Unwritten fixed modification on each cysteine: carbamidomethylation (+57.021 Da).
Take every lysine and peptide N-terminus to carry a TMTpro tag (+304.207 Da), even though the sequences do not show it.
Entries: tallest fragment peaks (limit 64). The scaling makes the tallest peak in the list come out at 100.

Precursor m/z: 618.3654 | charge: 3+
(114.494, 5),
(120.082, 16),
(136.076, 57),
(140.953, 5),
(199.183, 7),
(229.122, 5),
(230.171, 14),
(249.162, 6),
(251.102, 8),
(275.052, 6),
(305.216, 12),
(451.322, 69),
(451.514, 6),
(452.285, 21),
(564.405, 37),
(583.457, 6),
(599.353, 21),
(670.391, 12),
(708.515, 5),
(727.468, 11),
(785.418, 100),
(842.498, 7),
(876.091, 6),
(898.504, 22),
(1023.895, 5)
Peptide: FFADLLDYIK
Confidence in the match: very strong, 99%
Not ruled out: nothing close
Calculated mass: 1852.0632 Da
Precursor error: +6.0 ppm
Intensity explained: 82%
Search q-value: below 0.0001
Species: Mus musculus
Labelled peaks: 451.322 y1, 564.405 y2, 727.468 y3, 842.498 y4, 452.285 b1, 599.353 b2, 670.391 b3, 785.418 b4, 898.504 b5, 120.082 Imm-F, 136.076 Imm-Y, 305.216 whole tag

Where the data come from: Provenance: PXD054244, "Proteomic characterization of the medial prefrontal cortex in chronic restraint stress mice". The sample under study is from Mus musculus. Sample conditions: material: medial prefrontal cortex. The proteins were cleaved with trypsin. The instrument in this experiment was Orbitrap Fusion Lumos.